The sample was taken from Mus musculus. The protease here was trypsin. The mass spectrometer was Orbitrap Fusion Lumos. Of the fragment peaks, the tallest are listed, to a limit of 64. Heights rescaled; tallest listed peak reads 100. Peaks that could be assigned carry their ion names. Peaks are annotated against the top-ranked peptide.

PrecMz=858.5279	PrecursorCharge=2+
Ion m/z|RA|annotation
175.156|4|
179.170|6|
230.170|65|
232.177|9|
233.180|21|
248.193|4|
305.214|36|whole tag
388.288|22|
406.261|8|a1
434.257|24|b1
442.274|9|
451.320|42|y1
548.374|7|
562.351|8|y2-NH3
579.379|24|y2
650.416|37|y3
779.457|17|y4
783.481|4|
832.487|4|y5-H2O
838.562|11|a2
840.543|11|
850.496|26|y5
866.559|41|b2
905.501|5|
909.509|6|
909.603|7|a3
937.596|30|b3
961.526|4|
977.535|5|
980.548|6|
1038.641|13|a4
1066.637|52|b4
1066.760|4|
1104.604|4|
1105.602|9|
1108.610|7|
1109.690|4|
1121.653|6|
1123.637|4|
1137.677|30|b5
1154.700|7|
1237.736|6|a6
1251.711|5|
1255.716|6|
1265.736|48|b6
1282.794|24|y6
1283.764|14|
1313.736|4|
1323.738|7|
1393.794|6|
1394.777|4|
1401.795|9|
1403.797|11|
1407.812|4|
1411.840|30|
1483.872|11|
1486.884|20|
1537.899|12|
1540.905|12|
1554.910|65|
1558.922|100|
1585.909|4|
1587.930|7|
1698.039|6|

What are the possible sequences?
[TMTpro]-EK[TMTpro]AEAQK[TMTpro] - almost certain

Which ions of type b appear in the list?
b1, b2, b3, b4, b5 and b6.